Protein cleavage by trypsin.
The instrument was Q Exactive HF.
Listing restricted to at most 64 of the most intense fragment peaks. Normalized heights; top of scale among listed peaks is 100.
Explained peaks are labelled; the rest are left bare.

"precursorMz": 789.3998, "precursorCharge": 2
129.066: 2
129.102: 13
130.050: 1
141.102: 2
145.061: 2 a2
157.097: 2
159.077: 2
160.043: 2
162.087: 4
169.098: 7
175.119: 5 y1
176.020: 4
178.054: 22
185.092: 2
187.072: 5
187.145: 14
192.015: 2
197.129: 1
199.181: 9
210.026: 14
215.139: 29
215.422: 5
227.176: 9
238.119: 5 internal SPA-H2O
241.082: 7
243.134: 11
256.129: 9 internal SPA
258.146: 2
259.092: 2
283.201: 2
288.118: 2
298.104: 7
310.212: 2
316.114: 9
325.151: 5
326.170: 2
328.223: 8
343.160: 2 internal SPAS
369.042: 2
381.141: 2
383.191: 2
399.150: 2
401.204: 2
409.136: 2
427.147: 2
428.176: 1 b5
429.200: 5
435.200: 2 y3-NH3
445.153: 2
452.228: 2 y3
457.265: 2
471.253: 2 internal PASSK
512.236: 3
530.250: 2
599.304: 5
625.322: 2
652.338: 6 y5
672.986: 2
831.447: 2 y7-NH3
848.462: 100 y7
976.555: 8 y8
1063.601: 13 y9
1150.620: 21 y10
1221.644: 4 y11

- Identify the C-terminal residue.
  R (arginine).

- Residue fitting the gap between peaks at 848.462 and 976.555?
  Delta = 128.093; match: lysine (K) (residue mass 128.095).

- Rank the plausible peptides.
  GDSPASSKPVSINYR (confidence 99%)